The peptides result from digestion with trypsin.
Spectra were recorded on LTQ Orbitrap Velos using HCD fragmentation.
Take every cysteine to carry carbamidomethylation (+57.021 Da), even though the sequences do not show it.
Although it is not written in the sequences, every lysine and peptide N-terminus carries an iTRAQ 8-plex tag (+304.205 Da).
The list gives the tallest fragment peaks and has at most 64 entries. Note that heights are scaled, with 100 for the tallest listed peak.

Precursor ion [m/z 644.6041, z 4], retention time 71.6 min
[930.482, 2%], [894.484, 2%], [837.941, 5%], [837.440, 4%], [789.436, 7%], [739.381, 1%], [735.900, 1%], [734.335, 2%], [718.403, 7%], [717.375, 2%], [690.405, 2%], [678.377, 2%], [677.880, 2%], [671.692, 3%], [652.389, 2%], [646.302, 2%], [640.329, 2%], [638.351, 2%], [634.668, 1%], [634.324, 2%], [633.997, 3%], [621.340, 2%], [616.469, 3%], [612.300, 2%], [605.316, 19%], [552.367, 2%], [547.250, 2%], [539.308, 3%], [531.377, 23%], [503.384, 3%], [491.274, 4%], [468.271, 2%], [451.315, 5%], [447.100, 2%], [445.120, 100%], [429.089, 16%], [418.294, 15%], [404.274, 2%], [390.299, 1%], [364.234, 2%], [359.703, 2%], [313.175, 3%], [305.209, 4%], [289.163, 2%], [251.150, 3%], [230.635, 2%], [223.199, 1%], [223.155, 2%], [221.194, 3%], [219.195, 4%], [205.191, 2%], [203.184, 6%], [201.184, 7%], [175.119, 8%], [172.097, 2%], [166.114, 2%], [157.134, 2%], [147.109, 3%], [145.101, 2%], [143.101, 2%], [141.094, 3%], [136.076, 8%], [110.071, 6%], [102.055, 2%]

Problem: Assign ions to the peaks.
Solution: 102.055 -> Imm-E, 136.076 -> Imm-Y, 175.119 -> y1, 289.163 -> y2, 305.209 -> intact tag, 491.274 -> b2, 547.250 -> y4, 605.316 -> b3, 621.340 -> y7++, 646.302 -> y5, 677.880 -> y8++, 678.377 -> y8++ 13C, 690.405 -> a4, 718.403 -> b4, 789.436 -> b5, 837.440 -> y11++, 837.941 -> y11++ 13C

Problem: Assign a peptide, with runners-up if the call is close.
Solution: GENLAIGFDIYKVEENR (confidence 99%)

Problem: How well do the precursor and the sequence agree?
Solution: The deviation from the calculated m/z of 644.6049 is -1.2 ppm.

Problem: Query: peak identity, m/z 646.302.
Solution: The signal at m/z 646.302 corresponds to y5, namely the last 5 residues (VEENR), charge 1+.

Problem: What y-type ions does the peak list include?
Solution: y1, y2, y4, y5, y7, y8 and y11.

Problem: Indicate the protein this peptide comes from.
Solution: Calpain-5 (Capn5, Q8R4C0, Rattus norvegicus), residues 419 to 435.